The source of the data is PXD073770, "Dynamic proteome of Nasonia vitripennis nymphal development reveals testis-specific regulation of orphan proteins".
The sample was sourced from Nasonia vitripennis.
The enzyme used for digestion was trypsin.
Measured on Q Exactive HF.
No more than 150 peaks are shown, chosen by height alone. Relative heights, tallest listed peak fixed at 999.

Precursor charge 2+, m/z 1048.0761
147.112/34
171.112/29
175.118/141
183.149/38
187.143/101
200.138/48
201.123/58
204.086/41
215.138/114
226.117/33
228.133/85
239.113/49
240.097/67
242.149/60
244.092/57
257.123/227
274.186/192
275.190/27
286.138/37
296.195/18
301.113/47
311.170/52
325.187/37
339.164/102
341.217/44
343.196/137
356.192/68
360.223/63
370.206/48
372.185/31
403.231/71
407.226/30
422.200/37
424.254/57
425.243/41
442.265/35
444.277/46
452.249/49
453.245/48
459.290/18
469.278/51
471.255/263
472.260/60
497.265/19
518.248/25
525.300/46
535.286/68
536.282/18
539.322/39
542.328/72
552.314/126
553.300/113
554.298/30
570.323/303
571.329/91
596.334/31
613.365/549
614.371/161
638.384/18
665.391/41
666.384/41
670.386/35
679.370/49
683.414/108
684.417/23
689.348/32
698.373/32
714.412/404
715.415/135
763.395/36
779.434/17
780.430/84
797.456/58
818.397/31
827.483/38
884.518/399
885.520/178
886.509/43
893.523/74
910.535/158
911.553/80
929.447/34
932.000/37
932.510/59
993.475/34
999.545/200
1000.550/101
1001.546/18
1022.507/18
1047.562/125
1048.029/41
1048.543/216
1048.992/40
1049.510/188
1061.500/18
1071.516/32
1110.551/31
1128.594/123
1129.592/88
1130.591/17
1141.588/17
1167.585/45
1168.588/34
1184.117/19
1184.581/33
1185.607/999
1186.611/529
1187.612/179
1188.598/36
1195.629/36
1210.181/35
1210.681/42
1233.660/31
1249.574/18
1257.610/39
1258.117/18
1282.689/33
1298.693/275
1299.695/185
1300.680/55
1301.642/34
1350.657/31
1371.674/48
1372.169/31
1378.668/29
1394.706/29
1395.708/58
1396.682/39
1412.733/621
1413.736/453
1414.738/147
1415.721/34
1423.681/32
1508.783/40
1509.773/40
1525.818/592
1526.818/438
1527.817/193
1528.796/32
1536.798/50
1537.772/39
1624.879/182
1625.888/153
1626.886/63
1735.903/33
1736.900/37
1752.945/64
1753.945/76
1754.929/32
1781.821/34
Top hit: TLQQVINLGEDGITPLEVR (confidence 99%)
Modified residues: none; Chemical formula: C91H155N25O31; Calculated mass: 2094.1321 Da; Error: +2.7 ppm; Neutral mass: 2094.138 Da; Residues whose order the peaks leave open: T1-L2, G12-I13, P15-L16
Assignments: internal-LG (171.112) | y1 (175.118) | a2 (187.143) | internal-QV-CO (200.138) | b2 (215.138) | internal-QV (228.133) | internal-LQ (242.149) | internal-QQ (257.123) | y2 (274.186) | y2 M+1 (275.190) | internal-DGI (286.138) | b3-H2O (325.187) | internal-QVI (341.217) | b3 (343.196) | internal-QQV (356.192) | internal-LQQ (370.206) | y3 (403.231) | b4-H2O (453.245) | internal-LQQV (469.278) | b4 (471.255) | b4 M+1 (472.260) | a5 (542.328) | b5-H2O (552.314) | b5-NH3 (553.300) | b5 (570.323) | b5 M+1 (571.329) | y5-NH3 (596.334) | y5 (613.365) | y5 M+1 (614.371) | b6-H2O (665.391) | b6-NH3 (666.384) | y6 (714.412) | y6 M+1 (715.415) | b7-H2O (779.434) | b7-NH3 (780.430) | b7 (797.456) | y8 (884.518) | y8 M+1 (885.520) | b8 (910.535) | y17-H2O(2+) (932.000) | y17-H2O(2+) M+1 (932.510) | y9 (999.545) | y9 M+1 (1000.550) | y9 M+2 (1001.546) | y10 (1128.594) | y10 M+1 (1129.592) | y10 M+2 (1130.591) | y11 (1185.607) | y11 M+1 (1186.611) | y11 M+2 (1187.612) | y12 (1298.693) | y12 M+1 (1299.695) | y13-NH3 (1395.708) | y13 (1412.733) | y13 M+1 (1413.736) | y13 M+2 (1414.738) | y14-NH3 (1508.783) | y14 (1525.818) | y14 M+1 (1526.818) | y14 M+2 (1527.817) | y15 (1624.879) | y15 M+1 (1625.888) | y15 M+2 (1626.886) | y16-NH3 (1735.903) | y16-NH3 M+1 (1736.900) | y16 (1752.945) | y16 M+1 (1753.945)